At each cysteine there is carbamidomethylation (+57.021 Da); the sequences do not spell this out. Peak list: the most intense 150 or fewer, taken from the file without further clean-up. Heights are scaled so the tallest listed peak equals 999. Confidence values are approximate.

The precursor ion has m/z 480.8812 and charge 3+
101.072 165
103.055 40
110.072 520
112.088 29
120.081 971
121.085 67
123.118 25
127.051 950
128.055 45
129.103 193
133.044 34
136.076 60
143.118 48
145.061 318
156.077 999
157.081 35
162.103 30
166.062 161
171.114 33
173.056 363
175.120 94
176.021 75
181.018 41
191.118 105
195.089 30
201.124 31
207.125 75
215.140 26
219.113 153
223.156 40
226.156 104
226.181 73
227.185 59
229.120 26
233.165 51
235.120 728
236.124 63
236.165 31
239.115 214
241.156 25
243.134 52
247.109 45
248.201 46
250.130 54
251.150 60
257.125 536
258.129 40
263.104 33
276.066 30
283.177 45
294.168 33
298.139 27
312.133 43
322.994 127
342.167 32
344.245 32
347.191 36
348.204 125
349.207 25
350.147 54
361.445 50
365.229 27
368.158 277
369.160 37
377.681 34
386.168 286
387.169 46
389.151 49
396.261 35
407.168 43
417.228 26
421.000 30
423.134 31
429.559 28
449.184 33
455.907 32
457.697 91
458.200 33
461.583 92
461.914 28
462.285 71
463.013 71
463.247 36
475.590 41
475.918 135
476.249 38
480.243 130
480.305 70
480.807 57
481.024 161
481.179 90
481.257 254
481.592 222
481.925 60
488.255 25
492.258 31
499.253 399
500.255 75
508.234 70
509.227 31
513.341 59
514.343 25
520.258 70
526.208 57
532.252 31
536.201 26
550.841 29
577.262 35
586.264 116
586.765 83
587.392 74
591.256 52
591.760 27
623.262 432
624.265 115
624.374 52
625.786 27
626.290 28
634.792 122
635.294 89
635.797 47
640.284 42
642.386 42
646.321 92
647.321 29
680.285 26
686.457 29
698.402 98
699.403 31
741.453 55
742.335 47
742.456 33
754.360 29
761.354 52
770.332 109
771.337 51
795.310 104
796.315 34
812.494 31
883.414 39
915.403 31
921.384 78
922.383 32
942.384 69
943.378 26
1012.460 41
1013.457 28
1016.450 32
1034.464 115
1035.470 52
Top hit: GDPHLCDFLETH (99%)
Mods: only the fixed ones | Elemental formula: C62H89N17O21S | Cleavages seen: 10 of 11 | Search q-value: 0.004 | Protein match: Ferritin, mitochondrial (Ftmt, Q9D5H4) | Order not shown by the fragments: G1-D2
Annotation: H immonium at 110.072; F immonium at 120.081; F immonium isotope at 121.085; C(cam) immonium at 133.044; a2 at 145.061; y1 at 156.077; y1 isotope at 157.081; b2 at 173.056; internal PH-CO at 207.125; internal LE-CO at 215.140; internal HL-CO at 223.156; internal PH at 235.120; internal PH isotope at 236.124; y2-H2O at 239.115; internal LE at 243.134; y4 2+ at 250.130; internal HL at 251.150; y2 at 257.125; y2 isotope at 258.129; internal DF at 263.104; internal CD at 276.066; internal PHL at 348.204; internal PHL isotope at 349.207; internal DPH at 350.147; y3-H2O at 368.158; y3-H2O isotope at 369.160; y3 at 386.168; y3 isotope at 387.169; internal LCD at 389.151; b4 at 407.168; internal CDF at 423.134; a5 at 492.258; y4 at 499.253; y4 isotope at 500.255; internal PHLC at 508.234; b5 at 520.258; internal HLCD at 526.208; y9-H2O 2+ at 577.262; y9 2+ at 586.264; y9 2+ isotope at 586.765; internal PHLCD at 623.262; internal PHLCD isotope at 624.265; y10-H2O 2+ at 625.786; y10-H2O 2+ isotope at 626.290; y10 2+ at 634.792; y10 2+ isotope at 635.294; y10 2+ 2nd isotope at 635.797; y5 at 646.321; y5 isotope at 647.321; b6 at 680.285; y6 at 761.354; internal PHLCDF at 770.332; internal PHLCDF isotope at 771.337; b7 at 795.310; b7 isotope at 796.315; y7 at 921.384; y7 isotope at 922.383; b8 at 942.384; y8-H2O at 1016.450; y8 at 1034.464; y8 isotope at 1035.470

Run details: Material from Mus musculus was analysed. Conditions of this sample: material: sperm; extract: acid-extracted protein, gel band of protamine 1 and 2. Peptides were generated by digestion with trypsin. Data were collected on Q Exactive.